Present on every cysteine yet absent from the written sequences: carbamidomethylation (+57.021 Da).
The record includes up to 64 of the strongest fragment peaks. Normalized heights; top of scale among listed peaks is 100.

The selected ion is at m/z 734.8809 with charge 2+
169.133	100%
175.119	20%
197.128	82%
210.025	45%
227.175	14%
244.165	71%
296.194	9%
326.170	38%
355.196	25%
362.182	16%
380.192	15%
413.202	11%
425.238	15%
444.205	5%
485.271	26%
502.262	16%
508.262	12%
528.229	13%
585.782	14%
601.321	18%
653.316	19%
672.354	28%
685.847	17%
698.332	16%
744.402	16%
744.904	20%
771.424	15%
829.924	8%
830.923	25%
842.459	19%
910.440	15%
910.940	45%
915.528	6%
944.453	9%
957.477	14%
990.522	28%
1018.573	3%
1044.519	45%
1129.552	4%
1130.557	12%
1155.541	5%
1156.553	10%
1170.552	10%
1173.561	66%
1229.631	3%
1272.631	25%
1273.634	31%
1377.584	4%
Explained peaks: 169.133 -> a2, 197.128 -> b2, 244.165 -> y2, 296.194 -> b3, 326.170 -> int(PVE), 355.196 -> y3-H2O, 413.202 -> int(PVES), 425.238 -> b4, 528.229 -> int(PVESD), 601.321 -> y5, 672.354 -> y6, 698.332 -> b7, 771.424 -> y7, 842.459 -> y8, 957.477 -> y9, 1044.519 -> y10, 1155.541 -> y11-H2O, 1173.561 -> y11, 1272.631 -> y12, 1273.634 -> y12 M+1
Best hit: VPVESDAVAVEEPK
Assignment confidence: 0.99
Modifications: none
Elemental formula: C64H105N15O24
Calculated monoisotopic mass: 1467.7457 Da
Precursor mass error: +1.1 ppm
Intensity explained: 60%
Backbone bonds with an ion: 9 of 13
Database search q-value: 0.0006
Cleavage: one end was not made by the enzyme
Order taken from the database: V1-P2, V10-E12, P13-K14

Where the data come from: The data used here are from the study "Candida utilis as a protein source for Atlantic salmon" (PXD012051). Sample from Salmo salar. Conditions of this sample: material: blood plasma. Proteolysis: trypsin. Instrument used: Q Exactive.